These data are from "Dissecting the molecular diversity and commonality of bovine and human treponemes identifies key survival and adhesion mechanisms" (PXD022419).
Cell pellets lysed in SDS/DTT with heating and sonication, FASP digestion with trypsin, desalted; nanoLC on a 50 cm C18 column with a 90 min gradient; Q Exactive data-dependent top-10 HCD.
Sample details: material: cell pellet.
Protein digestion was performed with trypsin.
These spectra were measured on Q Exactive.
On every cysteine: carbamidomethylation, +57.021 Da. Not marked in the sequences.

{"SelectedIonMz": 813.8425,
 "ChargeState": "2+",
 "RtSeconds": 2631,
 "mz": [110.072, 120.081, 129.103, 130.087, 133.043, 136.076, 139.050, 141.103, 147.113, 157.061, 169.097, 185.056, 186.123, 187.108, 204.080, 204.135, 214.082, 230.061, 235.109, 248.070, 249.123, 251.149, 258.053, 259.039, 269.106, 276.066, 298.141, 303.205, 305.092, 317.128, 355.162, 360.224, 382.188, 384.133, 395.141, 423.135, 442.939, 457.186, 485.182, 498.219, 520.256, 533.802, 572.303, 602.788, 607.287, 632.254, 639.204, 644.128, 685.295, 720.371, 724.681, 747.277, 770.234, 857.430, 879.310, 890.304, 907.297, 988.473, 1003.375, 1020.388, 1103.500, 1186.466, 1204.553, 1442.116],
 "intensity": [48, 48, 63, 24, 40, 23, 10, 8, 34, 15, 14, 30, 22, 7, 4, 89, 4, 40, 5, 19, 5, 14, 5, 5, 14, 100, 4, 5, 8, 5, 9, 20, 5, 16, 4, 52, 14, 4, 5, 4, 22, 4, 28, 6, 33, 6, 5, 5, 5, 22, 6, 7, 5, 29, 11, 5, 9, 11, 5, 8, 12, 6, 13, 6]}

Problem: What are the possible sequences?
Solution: {"CDFTDMHLSCGVGK": "very strong, 99%"}

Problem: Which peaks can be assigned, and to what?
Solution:
276.066,b2
204.135,y2
129.103,y1-H2O
423.135,b3
120.081,imm F
110.072,imm H
133.043,a1
147.113,y1
607.287,y6
857.430,y8
130.087,y1-NH3
720.371,y7
186.123,y2-H2O
520.256,y5
360.224,y4
248.070,a2
384.133,internal DMH
251.149,internal HL
269.106,internal MH
1204.553,y11
1103.500,y10
879.310,a7
988.473,y9
907.297,b7
305.092,internal SCG
1020.388,b8
187.108,y2-NH3
602.788,y11(2+)
485.182,internal TDMH
249.123,internal FT
303.205,y3
258.053,b2-H2O
639.204,b5
317.128,internal CGV
382.188,internal MHL
395.141,a3

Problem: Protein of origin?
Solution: DUF4097 domain-containing protein (FUT82_05010, A0AAE6IT52, Treponema phagedenis), residues 212 to 225.

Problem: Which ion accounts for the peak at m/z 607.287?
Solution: What appears at m/z 607.287 is y6, namely the last 6 residues (SCGVGK), charge 1+.